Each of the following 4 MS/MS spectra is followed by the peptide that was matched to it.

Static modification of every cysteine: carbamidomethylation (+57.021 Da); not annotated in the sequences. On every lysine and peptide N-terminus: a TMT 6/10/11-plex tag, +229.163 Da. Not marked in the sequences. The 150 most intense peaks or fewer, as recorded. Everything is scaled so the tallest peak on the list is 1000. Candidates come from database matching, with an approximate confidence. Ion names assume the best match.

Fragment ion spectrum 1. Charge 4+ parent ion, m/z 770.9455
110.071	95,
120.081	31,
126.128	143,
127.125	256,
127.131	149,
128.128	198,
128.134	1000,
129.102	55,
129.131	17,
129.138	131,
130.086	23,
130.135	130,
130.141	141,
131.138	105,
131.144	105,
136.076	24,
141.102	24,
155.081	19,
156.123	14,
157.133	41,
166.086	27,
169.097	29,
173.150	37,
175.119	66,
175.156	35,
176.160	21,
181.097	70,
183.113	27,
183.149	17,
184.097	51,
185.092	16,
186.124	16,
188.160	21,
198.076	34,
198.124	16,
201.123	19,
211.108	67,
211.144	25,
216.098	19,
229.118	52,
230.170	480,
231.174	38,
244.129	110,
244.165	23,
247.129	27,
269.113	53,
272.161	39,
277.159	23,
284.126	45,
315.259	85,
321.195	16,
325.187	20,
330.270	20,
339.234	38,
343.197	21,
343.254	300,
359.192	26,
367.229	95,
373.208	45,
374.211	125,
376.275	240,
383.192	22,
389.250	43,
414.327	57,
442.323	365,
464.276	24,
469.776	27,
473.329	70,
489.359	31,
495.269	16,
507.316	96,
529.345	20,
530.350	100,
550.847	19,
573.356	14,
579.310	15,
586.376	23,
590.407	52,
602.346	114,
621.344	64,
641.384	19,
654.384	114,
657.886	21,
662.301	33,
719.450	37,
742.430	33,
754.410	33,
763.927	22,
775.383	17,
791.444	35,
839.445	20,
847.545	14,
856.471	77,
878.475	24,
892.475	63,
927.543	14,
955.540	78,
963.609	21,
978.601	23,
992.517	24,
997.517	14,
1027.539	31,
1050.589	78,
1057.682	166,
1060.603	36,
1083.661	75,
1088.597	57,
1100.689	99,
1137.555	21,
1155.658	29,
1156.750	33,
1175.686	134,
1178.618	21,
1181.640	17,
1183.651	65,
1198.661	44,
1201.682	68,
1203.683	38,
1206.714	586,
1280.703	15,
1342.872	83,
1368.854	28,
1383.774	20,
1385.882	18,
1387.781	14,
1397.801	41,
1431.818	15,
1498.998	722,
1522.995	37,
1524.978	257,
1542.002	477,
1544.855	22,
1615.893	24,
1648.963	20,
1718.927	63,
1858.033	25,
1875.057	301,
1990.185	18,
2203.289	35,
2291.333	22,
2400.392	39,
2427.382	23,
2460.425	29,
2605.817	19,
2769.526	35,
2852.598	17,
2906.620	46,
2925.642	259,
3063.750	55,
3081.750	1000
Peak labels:
- 376.275: y(1) +K
- 507.316: y(2) +M
- 654.384: y(3) +F
- 791.444: y(4) +H
- 878.475: y(5) +S
- 992.517: y(6) +N
- 1178.618: y(8) +SV
- 1648.963: y(10) +KL
- 1875.057: y(12) +PE
- 2460.425: y(15) +KID
- 343.254: b(1) +L
- 621.344: b(3) +YD
- 978.601: b(4) +K
- 1206.714: b(6) +ID
- 1990.185: b(11)
- 2203.289: b(13) +VN
- 2427.382: b(15) +SH
- 1858.033: y(12)-17
- 315.259: a(1)
- 586.376: DKI internal
- 110.071: imm(H)
- 120.081: imm(F)
- 136.076: imm(Y)
- 230.170: intact tag
- 126.128: reporter
- 127.125: reporter
- 127.131: reporter
- 128.128: reporter
- 128.134: reporter
- 129.131: reporter
- 129.138: reporter
- 130.135: reporter
- 130.141: reporter
- 131.138: reporter
- 131.144: reporter
- 231.174: intact tag M+1
Candidate: LYDKIDPEKLSVNSHFMK [99%]

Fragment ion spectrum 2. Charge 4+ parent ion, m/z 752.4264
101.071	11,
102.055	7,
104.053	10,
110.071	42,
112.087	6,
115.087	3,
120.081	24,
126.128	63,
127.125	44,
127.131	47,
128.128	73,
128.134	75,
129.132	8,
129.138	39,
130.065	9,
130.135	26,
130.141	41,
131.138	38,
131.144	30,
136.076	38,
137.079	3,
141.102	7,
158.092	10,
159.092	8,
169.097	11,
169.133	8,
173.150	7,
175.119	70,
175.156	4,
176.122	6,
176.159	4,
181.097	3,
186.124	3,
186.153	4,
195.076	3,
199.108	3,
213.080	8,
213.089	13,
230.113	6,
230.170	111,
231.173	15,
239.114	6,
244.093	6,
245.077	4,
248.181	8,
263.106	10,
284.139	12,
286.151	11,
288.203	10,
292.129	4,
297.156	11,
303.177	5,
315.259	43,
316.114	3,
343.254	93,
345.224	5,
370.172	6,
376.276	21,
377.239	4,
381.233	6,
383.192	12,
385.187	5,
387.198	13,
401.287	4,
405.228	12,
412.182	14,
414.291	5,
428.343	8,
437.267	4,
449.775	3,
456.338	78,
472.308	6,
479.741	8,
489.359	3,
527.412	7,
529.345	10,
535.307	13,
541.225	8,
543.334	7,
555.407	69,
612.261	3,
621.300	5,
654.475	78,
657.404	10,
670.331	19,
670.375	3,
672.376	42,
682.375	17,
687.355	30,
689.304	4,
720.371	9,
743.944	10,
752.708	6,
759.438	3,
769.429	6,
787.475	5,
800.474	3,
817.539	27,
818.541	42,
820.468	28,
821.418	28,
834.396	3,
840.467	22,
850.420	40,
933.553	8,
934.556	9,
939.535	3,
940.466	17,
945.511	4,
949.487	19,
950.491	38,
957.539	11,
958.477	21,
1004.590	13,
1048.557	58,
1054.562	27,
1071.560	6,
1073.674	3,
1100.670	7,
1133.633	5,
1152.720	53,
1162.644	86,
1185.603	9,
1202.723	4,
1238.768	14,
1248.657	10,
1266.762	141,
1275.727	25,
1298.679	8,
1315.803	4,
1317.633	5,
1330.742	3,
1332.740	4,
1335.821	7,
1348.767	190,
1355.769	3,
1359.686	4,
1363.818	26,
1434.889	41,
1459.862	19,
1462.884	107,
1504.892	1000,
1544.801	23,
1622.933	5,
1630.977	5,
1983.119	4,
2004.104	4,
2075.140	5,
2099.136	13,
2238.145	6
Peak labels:
- 175.119: y(1) +R
- 288.203: y(2) +L
- 401.287: y(3) +L
- 529.345: y(4) +Q
- 657.404: y(5) +Q
- 820.468: y(6) +Y
- 933.553: y(7) +L
- 1004.590: y(8) +A
- 1133.633: y(9) +E
- 1248.657: y(10) +D
- 1544.801: y(13) +PAQ
- 377.239: b(1) +F
- 535.307: b(3) +SA
- 682.375: b(4) +F
- 1152.720: b(6) +IK
- 1266.762: b(7) +N
- 1363.818: b(8) +P
- 1462.884: b(9) +V
- 1630.977: b(11) +PA
- 158.092: y(1)-17
- 1359.686: y(11)-17
- 1238.768: a(7)
- 1335.821: a(8)
- 1434.889: a(9)
- 101.071: imm(Q)
- 102.055: imm(E)
- 112.087: imm(R-17)
- 120.081: imm(F)
- 136.076: imm(Y)
- 230.170: intact tag
- 126.128: reporter
- 127.125: reporter
- 127.131: reporter
- 128.128: reporter
- 128.134: reporter
- 129.132: reporter
- 129.138: reporter
- 130.135: reporter
- 130.141: reporter
- 131.138: reporter
- 131.144: reporter
- 137.079: imm(Y) M+1
- 176.122: y(1) M+1
- 231.173: intact tag M+1
- 934.556: y(7) M+1
Candidate: FSAFIKNPVPAQDEALYQQLLR [90%]

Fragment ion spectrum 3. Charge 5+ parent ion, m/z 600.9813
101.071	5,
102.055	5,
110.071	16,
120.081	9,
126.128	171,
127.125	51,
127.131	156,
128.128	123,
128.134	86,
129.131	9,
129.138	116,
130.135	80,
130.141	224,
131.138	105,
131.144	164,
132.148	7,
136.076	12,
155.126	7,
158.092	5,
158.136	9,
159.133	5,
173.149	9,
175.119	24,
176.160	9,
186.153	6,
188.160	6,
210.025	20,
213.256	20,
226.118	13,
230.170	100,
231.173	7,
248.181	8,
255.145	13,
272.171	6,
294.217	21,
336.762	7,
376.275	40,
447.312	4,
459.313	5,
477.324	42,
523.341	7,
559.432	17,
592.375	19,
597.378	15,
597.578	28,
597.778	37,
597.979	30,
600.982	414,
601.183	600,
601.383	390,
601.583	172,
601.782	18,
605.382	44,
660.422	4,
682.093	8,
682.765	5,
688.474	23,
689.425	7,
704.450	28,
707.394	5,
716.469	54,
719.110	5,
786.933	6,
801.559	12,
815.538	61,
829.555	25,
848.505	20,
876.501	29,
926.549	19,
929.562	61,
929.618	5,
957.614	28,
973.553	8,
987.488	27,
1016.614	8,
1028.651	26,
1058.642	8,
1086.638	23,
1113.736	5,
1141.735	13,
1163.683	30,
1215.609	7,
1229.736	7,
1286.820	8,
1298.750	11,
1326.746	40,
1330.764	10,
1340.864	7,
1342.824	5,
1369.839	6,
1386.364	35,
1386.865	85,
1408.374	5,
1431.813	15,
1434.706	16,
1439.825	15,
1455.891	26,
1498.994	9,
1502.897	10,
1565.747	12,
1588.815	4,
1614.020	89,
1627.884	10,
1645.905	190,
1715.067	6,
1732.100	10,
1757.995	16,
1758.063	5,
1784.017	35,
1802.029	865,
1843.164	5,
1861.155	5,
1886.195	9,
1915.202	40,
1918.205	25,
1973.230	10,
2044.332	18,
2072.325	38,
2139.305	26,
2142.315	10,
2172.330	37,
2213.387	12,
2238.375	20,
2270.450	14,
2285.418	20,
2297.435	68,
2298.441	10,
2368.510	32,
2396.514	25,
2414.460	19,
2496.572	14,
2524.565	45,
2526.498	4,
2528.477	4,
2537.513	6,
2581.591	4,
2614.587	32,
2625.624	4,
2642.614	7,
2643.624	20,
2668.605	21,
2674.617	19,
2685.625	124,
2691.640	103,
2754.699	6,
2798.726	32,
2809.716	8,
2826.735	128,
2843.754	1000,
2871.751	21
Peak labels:
- 376.275: y(1) +K
- 477.324: y(2) +T
- 605.382: y(3) +Q
- 704.450: y(4) +V
- 929.562: y(6) +PQ
- 1286.820: y(7) +K
- 1502.897: y(9) +DT
- 1973.230: y(11) +LK
- 682.093: y(12)(3+) +A
- 2172.330: y(13) +Q
- 2285.418: y(14) +I
- 2414.460: y(15) +E
- 294.217: b(1)(2+) +K
- 716.469: b(2) +E
- 829.555: b(3) +I
- 957.614: b(4) +Q
- 1028.651: b(5) +A
- 1141.735: b(6) +L
- 1498.994: b(7) +K
- 1614.020: b(8) +D
- 1715.067: b(9) +T
- 2072.325: b(10) +K
- 2297.435: b(12) +PQ
- 2396.514: b(13) +V
- 2524.565: b(14) +Q
- 2625.624: b(15) +T
- 459.313: y(2)-18
- 559.432: a(1)
- 688.474: a(2)
- 801.559: a(3)
- 929.618: a(4)
- 1113.736: a(6)
- 2044.332: a(10)
- 2368.510: a(13)
- 2496.572: a(14)
- 597.378: precursor-18(5+)
- 597.578: precursor-17(5+)
- 600.982: precursor(5+)
- 101.071: imm(Q)
- 102.055: imm(E)
- 230.170: intact tag
- 126.128: reporter
- 127.125: reporter
- 127.131: reporter
- 128.128: reporter
- 128.134: reporter
- 129.131: reporter
- 129.138: reporter
- 130.135: reporter
- 130.141: reporter
- 131.138: reporter
- 131.144: reporter
- 132.148: reporter M+1
- 231.173: intact tag M+1
- 597.778: precursor-17(5+) M+1
- 597.979: precursor-17(5+) M+2
- 601.183: precursor(5+) M+1
- 601.383: precursor(5+) M+2
- 601.583: precursor(5+) M+3
- 2298.441: b(12) M+1
Candidate: KEIQALKDTKPQVQTK [99%]

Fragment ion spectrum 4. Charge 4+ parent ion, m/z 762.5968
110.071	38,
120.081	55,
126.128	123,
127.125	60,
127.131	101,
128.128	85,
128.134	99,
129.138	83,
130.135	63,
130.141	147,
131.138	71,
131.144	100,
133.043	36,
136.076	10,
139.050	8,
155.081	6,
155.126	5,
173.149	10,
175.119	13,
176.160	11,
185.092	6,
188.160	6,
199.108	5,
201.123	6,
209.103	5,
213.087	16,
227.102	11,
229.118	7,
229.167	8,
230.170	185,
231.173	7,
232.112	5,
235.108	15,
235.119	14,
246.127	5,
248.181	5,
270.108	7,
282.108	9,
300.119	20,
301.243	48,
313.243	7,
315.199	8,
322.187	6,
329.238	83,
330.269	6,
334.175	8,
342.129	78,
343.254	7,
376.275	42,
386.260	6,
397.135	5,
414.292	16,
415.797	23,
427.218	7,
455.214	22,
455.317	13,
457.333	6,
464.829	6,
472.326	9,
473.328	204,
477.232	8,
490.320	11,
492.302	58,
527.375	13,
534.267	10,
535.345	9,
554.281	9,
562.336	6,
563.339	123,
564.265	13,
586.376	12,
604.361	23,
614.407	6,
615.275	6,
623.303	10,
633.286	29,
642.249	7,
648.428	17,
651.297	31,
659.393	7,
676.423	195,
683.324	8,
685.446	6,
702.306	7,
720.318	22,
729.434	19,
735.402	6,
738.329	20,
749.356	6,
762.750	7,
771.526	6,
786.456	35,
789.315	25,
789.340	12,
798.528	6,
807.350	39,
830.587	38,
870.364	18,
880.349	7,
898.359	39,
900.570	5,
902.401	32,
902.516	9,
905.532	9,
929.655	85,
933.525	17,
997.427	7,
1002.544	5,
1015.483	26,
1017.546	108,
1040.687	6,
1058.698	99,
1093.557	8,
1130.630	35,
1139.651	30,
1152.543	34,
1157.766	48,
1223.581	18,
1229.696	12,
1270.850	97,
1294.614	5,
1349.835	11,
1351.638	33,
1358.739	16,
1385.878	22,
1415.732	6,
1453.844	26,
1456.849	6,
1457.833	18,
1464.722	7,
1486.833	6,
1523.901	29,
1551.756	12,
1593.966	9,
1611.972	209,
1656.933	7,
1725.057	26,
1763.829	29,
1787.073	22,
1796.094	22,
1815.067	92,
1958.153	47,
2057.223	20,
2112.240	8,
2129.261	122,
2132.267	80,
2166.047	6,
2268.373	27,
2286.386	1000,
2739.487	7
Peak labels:
- 175.119: y(1) +R
- 322.187: y(2) +F
- 642.249: y(4) +CC
- 789.315: y(5) +F
- 902.401: y(6) +I
- 1015.483: y(7) +L
- 1152.543: y(8) +H
- 1223.581: y(9) +A
- 1294.614: y(10) +A
- 1351.638: y(11) +G
- 1464.722: y(12) +I
- 1551.756: y(13) +S
- 1763.829: y(15) +PD
- 477.232: b(2) +SC
- 564.265: b(3) +S
- 651.297: b(4) +S
- 738.329: b(5) +S
- 898.359: b(6) +C
- 997.427: b(7) +V
- 633.286: b(4)-18
- 720.318: b(5)-18
- 880.349: b(6)-18
- 623.303: a(4)
- 870.364: a(6)
- 110.071: imm(H)
- 120.081: imm(F)
- 133.043: imm(C(cam))
- 230.170: intact tag
- 126.128: reporter
- 127.125: reporter
- 127.131: reporter
- 128.128: reporter
- 128.134: reporter
- 129.138: reporter
- 130.135: reporter
- 130.141: reporter
- 131.138: reporter
- 131.144: reporter
- 231.173: intact tag M+1
Candidate: SCSSSCVATDPDSIGAAHLIFCCFR [90%]

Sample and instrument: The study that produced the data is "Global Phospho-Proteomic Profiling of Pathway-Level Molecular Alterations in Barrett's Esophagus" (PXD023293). Organism of origin: Homo sapiens. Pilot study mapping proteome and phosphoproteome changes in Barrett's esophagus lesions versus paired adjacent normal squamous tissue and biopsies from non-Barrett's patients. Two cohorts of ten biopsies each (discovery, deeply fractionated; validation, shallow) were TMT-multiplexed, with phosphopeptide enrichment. Digestion protease: trypsin. The instrument in this experiment was Q Exactive HF-X. Fragment peaks have been charge-reduced to 1+ wherever their charge could be determined.